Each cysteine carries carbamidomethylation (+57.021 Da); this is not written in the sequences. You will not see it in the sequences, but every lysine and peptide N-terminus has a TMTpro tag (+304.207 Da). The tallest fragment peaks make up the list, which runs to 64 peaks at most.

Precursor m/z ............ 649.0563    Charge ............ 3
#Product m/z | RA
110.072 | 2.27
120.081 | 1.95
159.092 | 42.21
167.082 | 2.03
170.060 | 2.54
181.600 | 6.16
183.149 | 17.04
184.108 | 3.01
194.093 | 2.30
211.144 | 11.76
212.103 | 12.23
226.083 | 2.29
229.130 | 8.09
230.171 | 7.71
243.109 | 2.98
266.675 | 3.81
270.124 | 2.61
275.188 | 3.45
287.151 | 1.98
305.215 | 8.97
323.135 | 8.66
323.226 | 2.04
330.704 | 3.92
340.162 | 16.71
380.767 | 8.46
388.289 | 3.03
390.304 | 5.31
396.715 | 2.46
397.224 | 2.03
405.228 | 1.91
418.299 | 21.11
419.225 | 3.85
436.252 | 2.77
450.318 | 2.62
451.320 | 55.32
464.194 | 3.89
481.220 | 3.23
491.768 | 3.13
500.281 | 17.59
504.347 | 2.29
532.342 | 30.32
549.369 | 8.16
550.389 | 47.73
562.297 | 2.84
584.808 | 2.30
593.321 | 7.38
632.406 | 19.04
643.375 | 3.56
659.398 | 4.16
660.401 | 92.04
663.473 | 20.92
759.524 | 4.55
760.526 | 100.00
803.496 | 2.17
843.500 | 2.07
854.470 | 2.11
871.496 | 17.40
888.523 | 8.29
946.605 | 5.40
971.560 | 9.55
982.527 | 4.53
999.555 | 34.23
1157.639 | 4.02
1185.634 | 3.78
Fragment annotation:
y1 +K	451.320
y2 +V	550.389
y3 +L	663.473
y4 +P	760.526
y4²⁺	380.767
y5 +W	946.605
b1 +L	418.299
b2 +N	532.342
b3 +Q	660.401
b5 +PN	871.496
b6 +Q	999.555
b7 +W	1185.634
b5-NH3	854.470
b6-NH3	982.527
a1	390.304
a2	504.347
a3	632.406
a5	843.500
a6	971.560
a7	1157.639
int. PL-CO	183.149
int. PN-CO	184.108
int. PL	211.144
int. PN	212.103
int. NQ	243.109
int. NQP	340.162
int. WPL	397.224
imm. W	159.092
intact tag	305.215
ID: LNQPNQWPLVK
Probability: 99%
Formula: C78[13C]14H147N19[15N]4O22
Matched intensity: 80%
Backbone bonds with an ion: 9 of 10
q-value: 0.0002
Source protein: Junction plakoglobin (Jup, Q02257)
Protein positions: 489-499
Measured neutral mass: 1944.147 Da
Peptide ends: one end was not made by the enzyme
Stretches of unproven order: P4-N5

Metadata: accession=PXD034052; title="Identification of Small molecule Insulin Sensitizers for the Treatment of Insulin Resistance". Organism(s): Mus musculus. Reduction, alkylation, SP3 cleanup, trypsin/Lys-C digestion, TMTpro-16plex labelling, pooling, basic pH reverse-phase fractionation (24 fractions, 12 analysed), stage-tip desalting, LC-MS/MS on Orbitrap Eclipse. Sample conditions: multiplex: pooled TMTpro-16plex channels of mixed experimental conditions. The proteins underwent trypsin digestion. Run on Orbitrap Eclipse, fragmented with HCD.